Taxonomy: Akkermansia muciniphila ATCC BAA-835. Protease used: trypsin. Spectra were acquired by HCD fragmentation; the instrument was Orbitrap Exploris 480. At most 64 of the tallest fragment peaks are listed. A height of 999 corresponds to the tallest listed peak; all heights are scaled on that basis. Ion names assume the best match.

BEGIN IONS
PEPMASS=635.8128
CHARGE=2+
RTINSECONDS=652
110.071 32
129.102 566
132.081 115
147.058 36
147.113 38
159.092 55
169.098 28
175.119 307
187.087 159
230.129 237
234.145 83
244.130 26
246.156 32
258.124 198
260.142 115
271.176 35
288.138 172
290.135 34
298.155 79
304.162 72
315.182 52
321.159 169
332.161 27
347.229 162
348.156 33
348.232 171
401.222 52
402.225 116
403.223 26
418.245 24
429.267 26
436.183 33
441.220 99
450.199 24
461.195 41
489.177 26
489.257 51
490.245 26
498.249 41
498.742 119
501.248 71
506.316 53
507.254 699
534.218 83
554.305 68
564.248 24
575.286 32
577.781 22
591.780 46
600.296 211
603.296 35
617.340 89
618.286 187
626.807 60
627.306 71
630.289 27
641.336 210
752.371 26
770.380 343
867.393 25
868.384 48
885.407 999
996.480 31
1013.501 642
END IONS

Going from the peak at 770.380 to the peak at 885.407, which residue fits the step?
Gap of 115.027 observed, consistent with residue mass 115.027 for aspartate (D).

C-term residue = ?
The residue is arginine (R).

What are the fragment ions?
110.07 (immonium H) | 159.09 (immonium W) | 175.12 (y1) | 230.13 (a2) | 244.13 (internal KD) | 258.12 (b2) | 304.16 (y2) | 315.18 (internal WK) | 441.22 (y3) | 498.25 (y8-18^2) | 498.74 (y8-17^2) | 501.25 (b4) | 507.25 (y8^2) | 554.31 (y4) | 591.78 (y9-17^2) | 600.30 (y9^2) | 626.81 (p-18^2) | 627.31 (p-18^2 isotope) | 630.29 (b5) | 641.34 (y5) | 752.37 (y6-18) | 770.38 (y6) | 867.39 (y7-18) | 868.38 (y7-17) | 885.41 (y7) | 996.48 (y8-17) | 1013.50 (y8)

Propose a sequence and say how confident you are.
AWKDESLHER
Conf.: 0.99

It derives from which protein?
Uncharacterized protein (Amuc_0126, B2ULS6), residues 596 to 605.